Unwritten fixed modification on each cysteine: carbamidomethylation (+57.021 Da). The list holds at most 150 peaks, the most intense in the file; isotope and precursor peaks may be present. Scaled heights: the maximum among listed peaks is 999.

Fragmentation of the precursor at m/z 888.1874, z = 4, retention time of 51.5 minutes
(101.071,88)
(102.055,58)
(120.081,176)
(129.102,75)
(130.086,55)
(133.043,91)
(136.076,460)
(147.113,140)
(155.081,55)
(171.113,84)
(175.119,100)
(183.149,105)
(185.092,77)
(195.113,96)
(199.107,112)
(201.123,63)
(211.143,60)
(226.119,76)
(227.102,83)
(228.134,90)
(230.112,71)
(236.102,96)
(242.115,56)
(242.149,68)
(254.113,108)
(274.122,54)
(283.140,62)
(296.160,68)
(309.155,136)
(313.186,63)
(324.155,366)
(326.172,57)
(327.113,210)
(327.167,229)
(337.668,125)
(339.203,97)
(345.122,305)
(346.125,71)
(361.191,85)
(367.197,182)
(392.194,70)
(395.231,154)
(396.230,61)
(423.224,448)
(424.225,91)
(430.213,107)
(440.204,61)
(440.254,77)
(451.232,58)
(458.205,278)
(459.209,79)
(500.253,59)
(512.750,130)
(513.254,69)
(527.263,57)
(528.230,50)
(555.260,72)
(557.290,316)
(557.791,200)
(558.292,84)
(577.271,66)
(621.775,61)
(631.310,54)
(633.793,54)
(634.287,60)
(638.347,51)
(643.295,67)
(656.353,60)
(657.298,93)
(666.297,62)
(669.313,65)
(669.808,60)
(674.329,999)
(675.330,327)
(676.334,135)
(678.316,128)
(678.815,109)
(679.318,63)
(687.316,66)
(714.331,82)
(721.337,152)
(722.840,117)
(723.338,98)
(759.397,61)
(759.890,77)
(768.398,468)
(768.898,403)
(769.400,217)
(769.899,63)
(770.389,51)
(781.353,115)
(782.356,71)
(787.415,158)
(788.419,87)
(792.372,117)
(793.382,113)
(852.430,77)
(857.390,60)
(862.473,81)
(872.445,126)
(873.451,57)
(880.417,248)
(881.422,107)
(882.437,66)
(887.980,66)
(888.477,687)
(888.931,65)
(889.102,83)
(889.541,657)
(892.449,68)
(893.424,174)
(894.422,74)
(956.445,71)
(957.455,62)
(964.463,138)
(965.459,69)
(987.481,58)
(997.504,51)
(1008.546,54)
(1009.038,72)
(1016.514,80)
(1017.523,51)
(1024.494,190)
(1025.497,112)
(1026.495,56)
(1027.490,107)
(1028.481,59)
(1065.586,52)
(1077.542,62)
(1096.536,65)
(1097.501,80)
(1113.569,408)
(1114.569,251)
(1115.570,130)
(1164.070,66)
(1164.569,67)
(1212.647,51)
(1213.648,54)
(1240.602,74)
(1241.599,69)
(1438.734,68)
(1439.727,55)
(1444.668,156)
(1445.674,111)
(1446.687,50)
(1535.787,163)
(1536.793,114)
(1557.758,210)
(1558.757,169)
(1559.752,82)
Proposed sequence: INSFEEHVASTSAALPSCLPPEVPTQLPGQNMK - 0.99
Molecular formula: C154H245N41O51S2
Monoisotopic mass: 3548.7280 Da
Precursor error: -2.1 ppm
Backbone bonds with an ion: 16 of 32
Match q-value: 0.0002
Protein: 6-phosphofructo-2-kinase/fructose-2,6-bisphosphatase 3 (PFKFB3, Q16875)
Location: 476-508
Observed mass: 3548.720 Da
Fragment ions: 147.113 [y1], 392.194 [y3], 577.271 [y5], 674.329 [y6], 337.668 [y6 2+], 787.415 [y7], 1016.514 [y9], 1113.569 [y10], 557.290 [y10 2+], 1212.647 [y11], 1438.734 [y13], 1535.787 [y14], 768.398 [y14 2+], 228.134 [b2], 956.445 [b8], 1027.490 [b9], 687.316 [b13 2+], 1444.668 [b14], 722.840 [b14 2+], 1557.758 [b15], 129.102 [y1-H2O], 130.086 [y1-NH3], 657.298 [y6-NH3], 770.389 [y7-NH3], 500.253 [y9-NH3 2+], 1096.536 [y10-NH3], 759.397 [y14-H2O 2+], 759.890 [y14-NH3 2+], 1097.501 [b10-NH3], 643.295 [b12-NH3 2+], 678.316 [b13-H2O 2+], 714.331 [b14-NH3 2+], 230.112 [internal SAA], 283.140 [internal PGQ], 309.155 [internal PTQ-H2O], 324.155 [internal PPE], 326.172 [internal PEV], 327.113 [internal PSC-H2O], 327.167 [internal PTQ], 339.203 [internal QLP], 345.122 [internal PSC], 423.224 [internal PPEV], 440.254 [internal PTQL], 458.205 [internal LPSC], 555.260 [internal PSCLP], 101.071 [Imm-Q], 102.055 [Imm-E], 120.081 [Imm-F], 133.043 [Imm-C(cam)], 346.125 [internal PSC M+1], 424.225 [internal PPEV M+1], 459.209 [internal LPSC M+1], 557.791 [y10 2+ M+1], 558.292 [y10 2+ M+2], 675.330 [y6 M+1], 676.334 [y6 M+2], 678.815 [b13-H2O 2+ M+1], 679.318 [b13-H2O 2+ M+2], 723.338 [b14 2+ M+1], 768.898 [y14 2+ M+1], 769.400 [y14 2+ M+2], 769.899 [y14 2+ M+3], 788.419 [y7 M+1], 957.455 [b8 M+1], 1017.523 [y9 M+1], 1114.569 [y10 M+1], 1115.570 [y10 M+2], 1213.648 [y11 M+1], 1439.727 [y13 M+1], 1445.674 [b14 M+1], 1446.687 [b14 M+2], 1536.793 [y14 M+1], 1558.757 [b15 M+1], 1559.752 [b15 M+2]

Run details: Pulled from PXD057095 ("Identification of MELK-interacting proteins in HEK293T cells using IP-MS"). Source species: Homo sapiens. Recorded for this sample: strain: HEK293T; material: cell lysate; extract: anti-FLAG immunoprecipitate, 3×FLAG peptide eluate; time: 48 h after transfection. The protease here was trypsin. MS2 spectra: HCD, acquired on Q Exactive HF.